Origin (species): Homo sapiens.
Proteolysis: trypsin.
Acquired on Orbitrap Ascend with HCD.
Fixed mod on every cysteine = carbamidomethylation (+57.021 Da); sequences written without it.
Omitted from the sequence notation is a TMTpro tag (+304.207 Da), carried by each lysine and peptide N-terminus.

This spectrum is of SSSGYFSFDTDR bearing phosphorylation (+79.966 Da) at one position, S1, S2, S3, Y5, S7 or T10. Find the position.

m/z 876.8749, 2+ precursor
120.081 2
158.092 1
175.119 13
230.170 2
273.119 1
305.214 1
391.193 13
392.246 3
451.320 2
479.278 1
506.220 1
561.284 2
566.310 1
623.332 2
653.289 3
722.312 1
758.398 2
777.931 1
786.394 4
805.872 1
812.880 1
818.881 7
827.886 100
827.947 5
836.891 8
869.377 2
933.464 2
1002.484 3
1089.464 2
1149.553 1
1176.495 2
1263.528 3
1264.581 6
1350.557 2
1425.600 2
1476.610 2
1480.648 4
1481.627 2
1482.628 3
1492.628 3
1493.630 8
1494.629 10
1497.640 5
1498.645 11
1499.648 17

S7 fits b5 at 786.394 and b6 at 933.464; the alternative, Y5, fails to. Compatible with y3 at 391.193, y4 at 506.220 and y5 at 653.289: S7. Not compatible: T10. Placement on S7 fits b4 at 623.332, b5 at 786.394 and b6 at 933.464; placement on S3 does not. It sits on S7: SSSGYFS(+79.97)FDTDR.

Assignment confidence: very high
Marked peaks:
* 120.081 = imm(F)
* 158.092 = y1-NH3
* 175.119 = y1
* 273.119 = y2-NH3
* 305.214 = tag ion
* 391.193 = y3
* 392.246 = b1
* 479.278 = b2
* 506.220 = y4
* 566.310 = b3
* 623.332 = b4
* 653.289 = y5
* 722.312 = y6-H3PO4
* 758.398 = a5
* 786.394 = b5
* 827.886 = prec-H3PO4²⁺
* 869.377 = y7-H3PO4
* 933.464 = b6
* 1002.484 = b7-H3PO4
* 1089.464 = y9-H3PO4
* 1149.553 = b8-H3PO4
* 1176.495 = y10-H3PO4
* 1263.528 = y11-H3PO4
* 1264.581 = b9-H3PO4
* 1480.648 = b11-H3PO4